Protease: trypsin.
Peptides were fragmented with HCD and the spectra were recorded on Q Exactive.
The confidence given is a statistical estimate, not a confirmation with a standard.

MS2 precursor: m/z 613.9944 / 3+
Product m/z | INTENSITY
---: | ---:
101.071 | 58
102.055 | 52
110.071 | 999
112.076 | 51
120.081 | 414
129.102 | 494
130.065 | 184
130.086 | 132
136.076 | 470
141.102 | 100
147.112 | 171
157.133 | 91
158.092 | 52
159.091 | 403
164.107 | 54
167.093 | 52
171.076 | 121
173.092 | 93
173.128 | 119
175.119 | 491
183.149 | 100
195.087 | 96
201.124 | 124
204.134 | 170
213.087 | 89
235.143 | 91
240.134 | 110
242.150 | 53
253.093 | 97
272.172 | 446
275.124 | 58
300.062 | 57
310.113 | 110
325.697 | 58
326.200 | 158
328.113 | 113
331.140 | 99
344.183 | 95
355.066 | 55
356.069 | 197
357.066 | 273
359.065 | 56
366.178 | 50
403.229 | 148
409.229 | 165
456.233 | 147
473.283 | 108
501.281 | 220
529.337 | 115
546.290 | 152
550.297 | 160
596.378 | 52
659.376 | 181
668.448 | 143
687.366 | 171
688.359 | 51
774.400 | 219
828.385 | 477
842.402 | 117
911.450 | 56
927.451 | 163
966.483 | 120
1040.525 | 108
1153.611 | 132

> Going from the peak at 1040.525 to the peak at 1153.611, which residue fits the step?
The separation is 113.086, consistent with leucine or isoleucine (L/I) at residue mass 113.084.

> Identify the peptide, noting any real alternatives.
RSGSLPDDVLLHFAGAGK 0.99

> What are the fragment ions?
Imm-H at 110.071, Imm-F at 120.081, y1-H2O at 129.102, y1-NH3 at 130.086, y1 at 147.112, y2 at 204.134, PDD internal at 328.113, y7 2+ at 344.183, y5 at 403.229, a5 at 473.283, b5 at 501.281, y6 at 550.297, y7 at 687.366, b15-H2O 2+ at 774.400, b8 at 828.385, b9 at 927.451, b10 at 1040.525, b11 at 1153.611